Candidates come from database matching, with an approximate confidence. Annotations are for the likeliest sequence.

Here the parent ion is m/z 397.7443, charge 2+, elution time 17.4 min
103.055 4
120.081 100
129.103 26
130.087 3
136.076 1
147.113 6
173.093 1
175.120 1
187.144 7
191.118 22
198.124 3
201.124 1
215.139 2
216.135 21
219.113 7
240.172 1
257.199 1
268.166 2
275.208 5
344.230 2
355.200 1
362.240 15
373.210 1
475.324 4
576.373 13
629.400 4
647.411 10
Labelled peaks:
120.081  immonium F
129.103  y1-H2O
191.118  a2
216.135  int. SK
362.240  y3
576.373  y5
647.411  y6
187.144  int. TI-CO
219.113  b2
147.113  y1
275.208  y2
629.400  y6-H2O
475.324  y4
130.087  y1-NH3
198.124  int. SK-H2O
215.139  int. TI
344.230  y3-H2O
173.093  int. AT
201.124  int. IS
373.210  int. ATIS
257.199  y2-H2O
ID: FATISKK
Confidence: 99%
Lower-ranked matches: nothing close
Elemental formula: C37H63N9O10
Error: +5.4 ppm
Share of listed intensity explained: 96%
Order taken from the database: none

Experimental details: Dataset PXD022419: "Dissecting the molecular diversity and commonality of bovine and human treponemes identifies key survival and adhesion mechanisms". Experimental condition: material: cell pellet. Digestion protease: trypsin. The spectra were recorded on Q Exactive.